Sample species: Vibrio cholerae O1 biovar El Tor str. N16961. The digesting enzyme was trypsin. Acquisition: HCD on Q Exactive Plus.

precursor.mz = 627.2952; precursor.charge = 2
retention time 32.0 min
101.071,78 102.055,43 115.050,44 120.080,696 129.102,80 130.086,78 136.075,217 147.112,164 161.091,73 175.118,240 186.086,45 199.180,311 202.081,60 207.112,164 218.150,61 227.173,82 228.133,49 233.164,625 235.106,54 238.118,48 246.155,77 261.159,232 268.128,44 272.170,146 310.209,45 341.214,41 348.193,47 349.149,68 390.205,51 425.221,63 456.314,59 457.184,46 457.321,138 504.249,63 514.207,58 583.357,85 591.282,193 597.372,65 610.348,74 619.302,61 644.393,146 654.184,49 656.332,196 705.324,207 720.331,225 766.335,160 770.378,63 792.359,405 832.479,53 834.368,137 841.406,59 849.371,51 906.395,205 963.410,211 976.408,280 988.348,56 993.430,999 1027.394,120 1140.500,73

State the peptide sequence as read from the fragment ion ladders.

Precursor m/z 627.2952, charge 2+, neutral mass 1252.576 Da.

The y ions, taken from the C-terminus, build up from water plus a proton (19.018):
y1 175.118: +156.100 = R
y ion 390.205: +215.087 = a gap consistent with N + T, or Q + S
y ion 504.249: +114.044 = N
y ion 591.282: +87.033 = S
y ion 705.324: +114.042 = N
y ion 792.359: +87.035 = S
y ion 906.395: +114.036 = N
y ion 993.430: +87.035 = S
y ion 1140.500: +147.070 = F
MH+ - last y ion: 113.08 = L/I

From a start of one proton (1.007), the b ions read from the N-terminal end:
b2 261.159: +260.152 = a gap consistent with F + L/I
b3 348.193: +87.034 = S

Together the steps give LFSNSNSN(215.087 Da)R, with each open stretch written as its mass. Mass does not tell L from I, so L stands for either.

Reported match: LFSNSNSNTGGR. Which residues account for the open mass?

215.087 = TGG (calculated 215.091)
Total: 1252.580 Da calculated, 1252.576 Da from the precursor.

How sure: almost certain
Annotated peaks: [(175.118, "y1"), (390.205, "y4"), (504.249, "y5"), (591.282, "y6"), (705.324, "y7"), (792.359, "y8"), (906.395, "y9"), (993.430, "y10"), (1140.500, "y11"), (261.159, "b2"), (348.193, "b3"), (976.408, "y10-17"), (233.164, "a2"), (115.050, "int GG"), (202.081, "int SN"), (207.112, "int FS-28"), (235.106, "int FS"), (349.149, "int FSN"), (120.080, "Imm-F")]